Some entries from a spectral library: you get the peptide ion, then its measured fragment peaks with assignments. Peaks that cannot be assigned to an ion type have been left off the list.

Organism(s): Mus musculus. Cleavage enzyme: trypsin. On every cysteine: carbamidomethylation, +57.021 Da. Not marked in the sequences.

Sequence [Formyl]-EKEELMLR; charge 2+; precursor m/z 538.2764
102.055 8 immonium E
158.092 6 y(1)-NH3
175.119 42 y(1)
258.143 5 a(2)
268.129 37 b(2)-H2O
271.177 7 y(2)-NH3
286.139 5 b(2)
288.203 10 y(2)
372.175 4 int EEL
387.186 5 a(3)
397.171 24 b(3)-H2O
402.217 7 y(3)-NH3
415.182 14 b(3)
419.244 21 y(3)
451.243 6 y(7)-NH3^2+
459.758 8 y(7)^2+
529.271 38 precursor-H2O^2+
532.327 37 y(4)
544.221 5 b(4)
661.370 71 y(5)
772.399 15 y(6)-H2O
790.412 100 y(6)
Match probability: 0.85